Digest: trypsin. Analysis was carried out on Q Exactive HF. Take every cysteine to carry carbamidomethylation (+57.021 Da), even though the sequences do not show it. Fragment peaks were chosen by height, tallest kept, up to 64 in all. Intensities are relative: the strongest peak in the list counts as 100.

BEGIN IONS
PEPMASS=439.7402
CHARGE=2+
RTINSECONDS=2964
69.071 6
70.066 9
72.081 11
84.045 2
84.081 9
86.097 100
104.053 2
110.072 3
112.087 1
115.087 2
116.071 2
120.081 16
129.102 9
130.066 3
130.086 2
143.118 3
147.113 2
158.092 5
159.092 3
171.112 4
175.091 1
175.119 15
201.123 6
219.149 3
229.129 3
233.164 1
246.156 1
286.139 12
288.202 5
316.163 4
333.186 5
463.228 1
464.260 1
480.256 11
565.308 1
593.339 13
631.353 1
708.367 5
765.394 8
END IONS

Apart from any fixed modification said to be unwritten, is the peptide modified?
No, none to report.

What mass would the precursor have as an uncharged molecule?
With 1.00728 as the proton mass, (m/z − 1.00728) × 2 = 877.466 Da.

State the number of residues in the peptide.
Peptide length = 8 residues.

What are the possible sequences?
1. IGDIFSAR - 0.99

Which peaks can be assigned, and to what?
86.097 is Imm-L/I, 112.087 is Imm-R-NH3, 120.081 is Imm-F, 143.118 is a(2), 158.092 is y(1)-NH3, 171.112 is b(2), 175.119 is y(1), 229.129 is y(2)-NH3, 246.156 is y(2), 286.139 is b(3), 316.163 is y(3)-NH3, 333.186 is y(3), 463.228 is y(4)-NH3, 480.256 is y(4), 593.339 is y(5), 708.367 is y(6), 765.394 is y(7)

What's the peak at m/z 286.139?
For m/z 286.139, the assignment is b(3): the first 3 residues (IGD), charge 1+.

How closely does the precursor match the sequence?
Referenced to the computed m/z of 439.7402, the error is +0.1 ppm.

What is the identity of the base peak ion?
m/z 86.097 is due to Imm-L/I, that is, the immonium ion of leucine or isoleucine.

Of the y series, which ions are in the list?
y1, y2, y3, y4, y5, y6 and y7.